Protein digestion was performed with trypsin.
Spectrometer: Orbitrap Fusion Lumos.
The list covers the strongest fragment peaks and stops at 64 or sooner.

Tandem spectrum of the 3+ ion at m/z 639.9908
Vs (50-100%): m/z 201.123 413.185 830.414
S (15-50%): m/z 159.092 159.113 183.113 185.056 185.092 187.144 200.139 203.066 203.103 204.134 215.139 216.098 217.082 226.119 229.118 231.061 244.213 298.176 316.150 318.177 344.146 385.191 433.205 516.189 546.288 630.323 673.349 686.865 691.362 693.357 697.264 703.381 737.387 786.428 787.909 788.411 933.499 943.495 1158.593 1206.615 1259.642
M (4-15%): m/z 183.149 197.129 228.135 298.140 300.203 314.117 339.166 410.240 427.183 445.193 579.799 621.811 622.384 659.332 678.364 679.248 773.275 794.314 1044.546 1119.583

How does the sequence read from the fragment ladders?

The neutral mass calculated from the precursor m/z 639.9908 and charge 3+ is 1916.951 Da.

y series, read from the C-terminus, starting from water plus a proton (19.018):
y2 204.134: +185.116 = a gap that may be G + K (this step gives no order)
y3 318.177: +114.043 = N
y4 433.205: +115.028 = D
y5 546.288: +113.083 = L/I
y6 693.357: +147.069 = F
y7 830.414: +137.057 = H
y8 943.495: +113.081 = L/I
y9 1044.546: +101.051 = T
y10 1158.593: +114.047 = N
y11 1259.642: +101.049 = T
The whole peptide (MH+) lies 658.32 above the last y ion, matching residues not identified by this step

b ions: N-terminus first, starting mass one proton (1.007):
b2 231.061: +230.054 = perhaps D + D
b3 344.146: +113.085 = L/I
b4 445.193: +101.047 = T

From b 445.193, y 1259.642 and the neutral mass: 214.13 = a gap that may be L/I + T (this step gives no order)

So far the sequence reads [230.054 Da]LT[214.13 Da]TNTLHFLDN[185.116 Da], with masses in place of the unread parts. I and L are not distinguished.

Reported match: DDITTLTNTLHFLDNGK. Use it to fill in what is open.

The gap of 230.054 is DD, calculated 230.054.
The gap of 214.13 is TL, calculated 214.132.
The gap of 185.116 is GK, calculated 185.116.
Its calculated mass is 1916.948 Da, and the precursor gives 1916.951.

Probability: 99%
Assignments:
m/z 203.066: a2
m/z 204.134: y2
m/z 231.061: b2
m/z 316.150: a3
m/z 318.177: y3
m/z 344.146: b3
m/z 427.183: b4-H2O
m/z 433.205: y4
m/z 445.193: b4
m/z 546.288: y5
m/z 579.799: y10++
m/z 621.811: y11-NH3++
m/z 630.323: y11++
m/z 686.865: y12++
m/z 693.357: y6
m/z 737.387: y13++
m/z 787.909: y14++
m/z 788.411: y14++ 13C
m/z 830.414: y7
m/z 943.495: y8
m/z 1044.546: y9
m/z 1158.593: y10
m/z 1259.642: y11